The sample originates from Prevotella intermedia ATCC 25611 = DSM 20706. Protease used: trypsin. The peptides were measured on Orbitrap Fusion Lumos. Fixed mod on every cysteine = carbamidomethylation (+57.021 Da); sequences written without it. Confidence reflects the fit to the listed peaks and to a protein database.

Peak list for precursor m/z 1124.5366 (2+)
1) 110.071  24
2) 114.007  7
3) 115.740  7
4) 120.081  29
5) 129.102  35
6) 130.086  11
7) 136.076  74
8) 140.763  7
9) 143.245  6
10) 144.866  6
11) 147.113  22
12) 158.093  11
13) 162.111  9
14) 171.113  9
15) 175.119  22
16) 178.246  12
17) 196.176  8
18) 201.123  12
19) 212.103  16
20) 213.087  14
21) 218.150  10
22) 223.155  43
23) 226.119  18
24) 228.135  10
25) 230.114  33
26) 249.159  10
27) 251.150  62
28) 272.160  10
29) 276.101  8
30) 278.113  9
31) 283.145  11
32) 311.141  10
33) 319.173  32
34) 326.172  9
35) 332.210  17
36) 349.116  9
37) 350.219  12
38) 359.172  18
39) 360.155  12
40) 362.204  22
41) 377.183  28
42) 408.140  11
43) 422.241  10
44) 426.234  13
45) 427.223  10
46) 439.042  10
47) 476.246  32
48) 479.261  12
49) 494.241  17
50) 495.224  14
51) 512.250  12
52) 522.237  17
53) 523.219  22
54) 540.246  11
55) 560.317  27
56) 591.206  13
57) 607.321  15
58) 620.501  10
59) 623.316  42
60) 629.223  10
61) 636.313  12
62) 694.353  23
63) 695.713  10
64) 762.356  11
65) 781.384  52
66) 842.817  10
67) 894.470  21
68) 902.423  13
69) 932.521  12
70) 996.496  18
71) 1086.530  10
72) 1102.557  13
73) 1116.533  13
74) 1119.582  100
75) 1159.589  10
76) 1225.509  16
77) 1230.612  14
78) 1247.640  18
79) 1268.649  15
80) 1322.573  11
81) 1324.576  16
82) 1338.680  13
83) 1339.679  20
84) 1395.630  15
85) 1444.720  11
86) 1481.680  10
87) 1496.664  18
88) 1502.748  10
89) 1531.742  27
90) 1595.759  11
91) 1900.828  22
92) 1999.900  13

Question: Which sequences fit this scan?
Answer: QTFYISNM[Oxidation]QPQLSAFNGSAK
Estimated confidence: 99%
Alternatives: -

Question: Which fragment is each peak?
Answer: 120.081 [immonium F], 129.102 [y1-H2O], 130.086 [y1-NH3], 136.076 [immonium Y], 147.113 [y1], 201.123 [y2-NH3], 212.103 [b2-H2O], 213.087 [b2-NH3], 218.150 [y2], 226.119 [int QP], 230.114 [b2], 272.160 [int LSA], 276.101 [int M[Oxidation]Q], 283.145 [int FY-CO], 311.141 [int FY], 349.116 [int SNM[Oxidation]], 359.172 [b3-H2O], 360.155 [b3-NH3], 362.204 [y4], 377.183 [b3], 426.234 [int PQLS], 476.246 [y5], 512.250 [a4], 522.237 [b4-H2O], 523.219 [b4-NH3], 540.246 [b4], 623.316 [y6], 694.353 [y7], 781.384 [y8], 894.470 [y9], 1102.557 [y11-NH3], 1119.582 [y11], 1230.612 [y12-NH3], 1247.640 [y12], 1444.720 [y14-CH4SO], 1595.759 [y15]
Likely co-fragmented peptide: HLVEQFTAVTCTWCPTGSR, 2+, precursor 1125.52. Ions: 175.119 [y1], 251.150 [b2], 319.173 [y3], 350.219 [b3], 479.261 [b4], 607.321 [b5], 1225.509 [y10], 1324.576 [y11], 1496.664 [y13], 1900.828 [y16], 1999.900 [y17]